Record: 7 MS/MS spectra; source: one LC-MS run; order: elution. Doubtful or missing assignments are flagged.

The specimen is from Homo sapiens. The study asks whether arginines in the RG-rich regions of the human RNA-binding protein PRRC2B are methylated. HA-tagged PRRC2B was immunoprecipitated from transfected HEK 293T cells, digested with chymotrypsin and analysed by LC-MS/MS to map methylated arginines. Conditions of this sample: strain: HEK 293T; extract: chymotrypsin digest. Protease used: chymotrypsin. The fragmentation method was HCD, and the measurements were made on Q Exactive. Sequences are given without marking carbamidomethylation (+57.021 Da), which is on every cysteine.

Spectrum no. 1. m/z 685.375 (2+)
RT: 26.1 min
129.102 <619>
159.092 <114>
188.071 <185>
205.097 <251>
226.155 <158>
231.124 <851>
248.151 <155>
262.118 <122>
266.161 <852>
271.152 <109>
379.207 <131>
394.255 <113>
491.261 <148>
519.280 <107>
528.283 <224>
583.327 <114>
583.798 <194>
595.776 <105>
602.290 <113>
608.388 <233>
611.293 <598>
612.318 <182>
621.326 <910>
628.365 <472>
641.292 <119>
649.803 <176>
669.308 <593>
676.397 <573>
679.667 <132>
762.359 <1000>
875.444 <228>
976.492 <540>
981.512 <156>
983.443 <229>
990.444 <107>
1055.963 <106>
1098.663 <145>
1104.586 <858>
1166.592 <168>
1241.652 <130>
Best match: KHKTLPKMSGGW, probability 0.99
Protein's organism: Homo sapiens
Ion assignments: 159.092 -> imm. W, 205.097 -> y1, 226.155 -> PK internal, 248.151 -> b2-H2O, 262.118 -> y2, 266.161 -> b2, 394.255 -> b3, 583.327 -> b11(2+), 608.388 -> b5, 612.318 -> y11-H2O(2+), 621.326 -> y11(2+), 762.359 -> y7, 875.444 -> y8, 976.492 -> y9, 1104.586 -> y10, 1241.652 -> y11

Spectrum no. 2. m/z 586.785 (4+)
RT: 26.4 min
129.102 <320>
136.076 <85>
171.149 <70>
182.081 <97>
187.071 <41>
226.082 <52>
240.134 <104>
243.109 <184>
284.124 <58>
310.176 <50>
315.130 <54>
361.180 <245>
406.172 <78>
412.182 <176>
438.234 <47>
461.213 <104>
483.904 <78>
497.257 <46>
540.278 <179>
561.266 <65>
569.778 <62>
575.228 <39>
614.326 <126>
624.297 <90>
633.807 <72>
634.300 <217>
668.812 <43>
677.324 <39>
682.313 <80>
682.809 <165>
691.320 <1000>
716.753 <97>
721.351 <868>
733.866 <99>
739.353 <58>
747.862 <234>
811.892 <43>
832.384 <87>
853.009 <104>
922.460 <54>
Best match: DSKEDKIHNAENIQPGEQKY as its M+1 isotope, probability 0.99
Protein's organism: Homo sapiens
Ion assignments: 136.076 -> imm. Y, 182.081 -> y1, 187.071 -> GE internal, 284.124 -> PGE internal, 310.176 -> y2, 315.130 -> NAE internal, 361.180 -> y6(2+), 412.182 -> QPGE internal, 438.234 -> y3, 461.213 -> b12(3+), 540.278 -> PGEQK internal, 561.266 -> b10-NH3(2+), 569.778 -> b10(2+), 575.228 -> b5, 624.297 -> y5, 634.300 -> b11(2+), 682.313 -> b12-H2O(2+), 682.809 -> b12-NH3(2+), 691.320 -> b12(2+), 721.351 -> y6, 739.353 -> b13-NH3(2+), 747.862 -> b13(2+), 811.892 -> b14(2+), 832.384 -> y7-NH3

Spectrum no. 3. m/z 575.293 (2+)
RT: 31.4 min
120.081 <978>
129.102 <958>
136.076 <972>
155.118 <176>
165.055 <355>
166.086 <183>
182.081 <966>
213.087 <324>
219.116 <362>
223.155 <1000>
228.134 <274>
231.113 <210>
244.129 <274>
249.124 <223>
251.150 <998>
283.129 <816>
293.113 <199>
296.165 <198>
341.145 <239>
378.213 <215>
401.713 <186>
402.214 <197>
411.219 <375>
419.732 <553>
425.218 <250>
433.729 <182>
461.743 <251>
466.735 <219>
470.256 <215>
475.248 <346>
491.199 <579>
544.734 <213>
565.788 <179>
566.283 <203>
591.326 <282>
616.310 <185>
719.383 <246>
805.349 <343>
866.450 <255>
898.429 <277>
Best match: HIKPDQFTY as its M+1 isotope, probability 0.99
Protein's organism: Homo sapiens
Ion assignments: 120.081 -> imm. F, 136.076 -> imm. Y, 182.081 -> y1, 213.087 -> PD internal, 223.155 -> a2, 231.113 -> FT-H2O internal, 249.124 -> FT internal, 251.150 -> b2, 283.129 -> y2, 296.165 -> b5(2+), 341.145 -> PDQ internal, 425.218 -> b7-NH3(2+), 433.729 -> b7(2+), 475.248 -> b8-H2O(2+), 565.788 -> precursor-H2O(2+), 591.326 -> b5, 719.383 -> b6, 866.450 -> b7, 898.429 -> y7

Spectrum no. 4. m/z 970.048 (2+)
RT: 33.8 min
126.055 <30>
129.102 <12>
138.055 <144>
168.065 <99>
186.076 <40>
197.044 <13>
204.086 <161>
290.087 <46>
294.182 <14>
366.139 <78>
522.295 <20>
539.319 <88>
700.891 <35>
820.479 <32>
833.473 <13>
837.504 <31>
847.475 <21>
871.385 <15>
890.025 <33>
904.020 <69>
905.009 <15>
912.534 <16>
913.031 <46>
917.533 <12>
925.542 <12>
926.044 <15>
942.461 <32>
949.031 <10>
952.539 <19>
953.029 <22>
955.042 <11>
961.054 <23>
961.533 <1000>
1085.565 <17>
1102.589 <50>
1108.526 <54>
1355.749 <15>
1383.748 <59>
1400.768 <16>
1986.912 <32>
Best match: SVGAPRRIPPPGSQPPVLN, probability 0.60
Ion assignments: 294.182 -> PPV internal, 522.295 -> y5-NH3, 539.319 -> y5, 700.891 -> b14(2+), 820.479 -> b8-NH3, 837.504 -> b8, 847.475 -> b17(2+), 904.020 -> b18(2+), 917.533 -> b9-NH3, 961.533 -> precursor-NH3(2+), 1085.565 -> y11-NH3, 1102.589 -> y11, 1383.748 -> b14-NH3, 1400.768 -> b14

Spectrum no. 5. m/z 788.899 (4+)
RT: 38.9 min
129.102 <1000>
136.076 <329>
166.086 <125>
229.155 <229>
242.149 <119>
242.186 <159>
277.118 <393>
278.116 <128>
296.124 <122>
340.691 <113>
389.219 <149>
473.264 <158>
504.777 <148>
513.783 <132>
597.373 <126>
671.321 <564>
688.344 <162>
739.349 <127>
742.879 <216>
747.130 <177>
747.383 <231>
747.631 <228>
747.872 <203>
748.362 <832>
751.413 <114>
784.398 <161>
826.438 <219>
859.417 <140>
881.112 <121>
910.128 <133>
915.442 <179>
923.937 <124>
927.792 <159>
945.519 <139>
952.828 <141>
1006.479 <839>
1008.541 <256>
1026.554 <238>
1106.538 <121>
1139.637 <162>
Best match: GALKGAVDGGLSIPHSTKRFPGYDSESKEF as its M+2 isotope, probability 0.90
Protein's organism: Homo sapiens
Ion assignments: 136.076 -> imm. Y, 166.086 -> y1, 242.149 -> b3, 242.186 -> LK internal, 277.118 -> y2-H2O, 504.777 -> b12-H2O(2+), 513.783 -> b12(2+), 597.373 -> b7, 671.321 -> y17(3+), 751.413 -> b9-H2O, 826.438 -> b10, 881.112 -> b26(3+), 910.128 -> b27(3+), 927.792 -> y26(3+), 952.828 -> b28(3+), 1006.479 -> y17(2+), 1008.541 -> b12-H2O, 1026.554 -> b12, 1106.538 -> y19(2+), 1139.637 -> b13

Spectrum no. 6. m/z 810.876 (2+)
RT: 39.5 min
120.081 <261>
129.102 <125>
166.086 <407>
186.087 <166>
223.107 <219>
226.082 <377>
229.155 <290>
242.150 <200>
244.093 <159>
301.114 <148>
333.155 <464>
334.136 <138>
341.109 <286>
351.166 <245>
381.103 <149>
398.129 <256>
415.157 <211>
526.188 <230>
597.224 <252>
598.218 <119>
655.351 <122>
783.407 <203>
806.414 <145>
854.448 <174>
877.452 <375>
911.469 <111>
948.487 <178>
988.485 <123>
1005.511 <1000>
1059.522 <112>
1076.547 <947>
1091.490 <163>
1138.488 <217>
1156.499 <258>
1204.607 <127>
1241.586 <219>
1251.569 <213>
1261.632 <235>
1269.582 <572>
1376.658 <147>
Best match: ENDGQAGAARDALQGF as its M+1 isotope, probability 0.99
Protein's organism: Homo sapiens
Ion assignments: 120.081 -> imm. F, 166.086 -> y1, 186.087 -> GQ internal, 223.107 -> y2, 226.082 -> b2-H2O, 242.150 -> LQ internal, 244.093 -> b2, 301.114 -> DGQ internal, 333.155 -> y3-H2O, 334.136 -> y3-NH3, 341.109 -> b3-H2O, 351.166 -> y3, 398.129 -> b4-H2O, 415.157 -> NDGQ internal, 526.188 -> b5-H2O, 597.224 -> b6-H2O, 806.414 -> y7, 877.452 -> y8, 948.487 -> y9, 988.485 -> y10-NH3, 1005.511 -> y10, 1059.522 -> y11-NH3, 1076.547 -> y11, 1138.488 -> b12-H2O, 1156.499 -> b12, 1204.607 -> y12, 1241.586 -> a13, 1251.569 -> b13-H2O, 1261.632 -> y13, 1269.582 -> b13, 1376.658 -> y14

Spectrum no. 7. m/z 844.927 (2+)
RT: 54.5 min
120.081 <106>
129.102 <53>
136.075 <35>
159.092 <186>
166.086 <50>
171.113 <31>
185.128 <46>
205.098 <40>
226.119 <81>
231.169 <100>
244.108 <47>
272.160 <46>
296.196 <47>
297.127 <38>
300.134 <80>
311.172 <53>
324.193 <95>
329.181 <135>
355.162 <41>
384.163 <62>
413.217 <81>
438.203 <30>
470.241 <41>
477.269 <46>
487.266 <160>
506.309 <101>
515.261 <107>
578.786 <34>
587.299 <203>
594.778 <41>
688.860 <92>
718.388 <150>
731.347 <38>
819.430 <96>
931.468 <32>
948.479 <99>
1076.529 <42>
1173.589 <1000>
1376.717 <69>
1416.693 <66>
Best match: SALGWPQETPDLARF as its M+1 isotope, probability 0.99
Protein's organism: Homo sapiens
Ion assignments: 120.081 -> imm. F, 159.092 -> imm. W, 166.086 -> y1, 171.113 -> LG internal, 185.128 -> AL internal, 226.119 -> PQ internal, 244.108 -> GW internal, 272.160 -> b3, 311.172 -> b4-H2O, 329.181 -> b4, 355.162 -> PQE internal, 487.266 -> a5, 506.309 -> y4, 515.261 -> b5, 578.786 -> y10-NH3(2+), 587.299 -> y10(2+), 718.388 -> y6, 819.430 -> y7, 948.479 -> y8, 1076.529 -> y9, 1173.589 -> y10, 1416.693 -> y12